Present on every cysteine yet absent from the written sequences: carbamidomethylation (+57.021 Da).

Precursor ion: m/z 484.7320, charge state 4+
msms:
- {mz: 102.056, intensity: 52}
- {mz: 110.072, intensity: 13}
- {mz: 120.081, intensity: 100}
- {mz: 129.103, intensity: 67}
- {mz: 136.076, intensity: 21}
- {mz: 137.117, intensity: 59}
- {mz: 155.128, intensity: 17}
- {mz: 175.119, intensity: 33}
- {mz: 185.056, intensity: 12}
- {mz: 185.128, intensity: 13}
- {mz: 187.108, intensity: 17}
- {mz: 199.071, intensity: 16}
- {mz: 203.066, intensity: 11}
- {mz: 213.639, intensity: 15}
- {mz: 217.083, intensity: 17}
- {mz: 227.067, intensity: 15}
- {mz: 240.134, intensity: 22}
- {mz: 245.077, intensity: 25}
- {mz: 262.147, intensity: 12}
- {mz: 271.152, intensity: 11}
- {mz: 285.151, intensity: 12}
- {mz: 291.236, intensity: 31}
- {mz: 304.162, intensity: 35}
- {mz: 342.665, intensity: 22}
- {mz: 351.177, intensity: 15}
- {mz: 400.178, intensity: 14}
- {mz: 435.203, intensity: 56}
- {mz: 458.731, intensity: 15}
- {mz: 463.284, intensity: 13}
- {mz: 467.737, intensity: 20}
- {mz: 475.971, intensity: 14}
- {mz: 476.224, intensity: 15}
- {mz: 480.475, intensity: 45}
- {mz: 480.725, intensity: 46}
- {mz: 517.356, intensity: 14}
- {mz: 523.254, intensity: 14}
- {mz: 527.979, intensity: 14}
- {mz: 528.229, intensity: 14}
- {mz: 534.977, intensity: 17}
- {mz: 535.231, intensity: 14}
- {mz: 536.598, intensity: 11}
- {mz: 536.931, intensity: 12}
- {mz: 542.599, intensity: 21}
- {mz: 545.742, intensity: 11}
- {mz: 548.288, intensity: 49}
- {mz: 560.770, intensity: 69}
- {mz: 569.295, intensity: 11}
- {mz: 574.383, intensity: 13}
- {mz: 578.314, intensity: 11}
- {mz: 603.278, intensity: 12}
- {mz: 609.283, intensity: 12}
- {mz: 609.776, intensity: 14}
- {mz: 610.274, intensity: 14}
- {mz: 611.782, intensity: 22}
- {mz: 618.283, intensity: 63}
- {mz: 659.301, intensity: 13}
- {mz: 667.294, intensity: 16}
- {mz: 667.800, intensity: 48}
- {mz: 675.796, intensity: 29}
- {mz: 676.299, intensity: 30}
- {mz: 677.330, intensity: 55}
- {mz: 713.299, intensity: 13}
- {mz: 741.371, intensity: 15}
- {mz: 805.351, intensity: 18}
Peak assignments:
175.12	y_1
304.16	y_2
435.20	y_3
548.29	y_4
677.33	y_5
467.74	y_7++
560.77	y_9++
618.28	y_10++
675.80	y_11++
603.28	y_15+++
129.10	b_2++
351.18	b_6++
458.73	y_7-H2O++
523.25	y_8-H2O++
609.28	y_10-H2O++
609.78	y_10-NH3++
569.30	b_5-NH3
285.15	b_5-NH3++
342.67	b_6-NH3++
400.18	b_7-NH3++
480.48	prec-NH3++++
102.06	immonium E
480.73	prec-NH3++++ 13C
610.27	y_10-NH3++ 13C
676.30	y_11++ 13C
ID: KKDVDDDGEEKELMER (99%)
Mods: none
Molecular formula: C78H130N22O33S
Precursor error: +5.0 ppm
From protein: ATP-binding cassette sub-family F member 1 (ABCF1, Q8NE71)
Location: 85-100
Order not shown by the fragments: D3-D5, G8-E9, E10-K11

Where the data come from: The sample derives from Homo sapiens. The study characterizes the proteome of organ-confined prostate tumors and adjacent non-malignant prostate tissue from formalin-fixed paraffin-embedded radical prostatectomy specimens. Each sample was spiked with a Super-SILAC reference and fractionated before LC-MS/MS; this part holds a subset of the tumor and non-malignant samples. The sample: material: prostate tissue (FFPE radical prostatectomy); extract: whole cell protein extract, SAX fractionated; method: Super-SILAC spike-in reference, Q Exactive. Peptides were produced with trypsin as the protease. MS2 fragmentation method: HCD.